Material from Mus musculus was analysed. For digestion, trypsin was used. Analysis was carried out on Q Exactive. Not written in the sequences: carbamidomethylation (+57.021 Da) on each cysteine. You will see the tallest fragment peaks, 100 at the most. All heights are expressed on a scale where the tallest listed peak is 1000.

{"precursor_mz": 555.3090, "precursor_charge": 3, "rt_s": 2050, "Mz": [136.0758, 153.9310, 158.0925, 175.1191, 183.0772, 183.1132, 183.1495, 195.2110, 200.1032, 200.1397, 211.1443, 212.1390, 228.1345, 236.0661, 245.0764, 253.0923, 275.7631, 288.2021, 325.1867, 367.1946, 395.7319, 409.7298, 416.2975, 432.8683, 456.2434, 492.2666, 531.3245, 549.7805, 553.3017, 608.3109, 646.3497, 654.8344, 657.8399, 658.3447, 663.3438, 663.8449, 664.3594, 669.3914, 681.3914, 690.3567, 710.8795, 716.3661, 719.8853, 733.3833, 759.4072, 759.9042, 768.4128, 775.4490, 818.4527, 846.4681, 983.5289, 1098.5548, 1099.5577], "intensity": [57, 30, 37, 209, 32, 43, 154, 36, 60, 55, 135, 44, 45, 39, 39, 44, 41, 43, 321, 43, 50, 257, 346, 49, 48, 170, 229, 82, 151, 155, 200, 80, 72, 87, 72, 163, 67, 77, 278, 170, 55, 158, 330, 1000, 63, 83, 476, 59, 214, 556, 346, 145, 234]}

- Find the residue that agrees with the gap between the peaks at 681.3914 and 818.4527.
  Between the peaks lies a gap of 137.0613, matching histidine (H), for which the residue mass is 137.0589.

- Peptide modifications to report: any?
  No modification to report.

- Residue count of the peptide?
  Peptide length = 14 residues.

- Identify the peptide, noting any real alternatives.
  KPLNIDHLSDDKLR
Posterior probability: 99%

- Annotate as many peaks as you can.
  y6: 733.3833
y7: 846.4681
y13^2: 768.4128
y8: 983.5289
y3: 416.2975
y12^2: 719.8853
int. PLN: 325.1867
b6: 681.3914
b7^2: 409.7298
y4: 531.3245
b7: 818.4527
y1: 175.1191
y5: 646.3497
y8^2: 492.2666
int. PLNIDH: 690.3567
int. PL-CO: 183.1495
int. PLNID: 553.3017
y9: 1098.5548
int. PL: 211.1443
y13-NH3^2: 759.9042
y9^2: 549.7805
y11-NH3^2: 654.8344
y11^2: 663.3438
b6-NH3: 664.3594
y13-H2O^2: 759.4072
y3-NH3^2: 200.1397
y12-H2O^2: 710.8795
int. LNID: 456.2434
int. LN: 228.1345
int. DH: 253.0923
y6^2: 367.1946
y2: 288.2021
y1-NH3: 158.0925

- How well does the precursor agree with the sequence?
  -0.1 ppm, based on a calculated m/z of 555.3090.

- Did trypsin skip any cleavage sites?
  The chain stayed uncut after K12, which makes 1.

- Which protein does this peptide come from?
  Troponin T, fast skeletal muscle (Tnnt3, Q9QZ47), residues 198 to 211.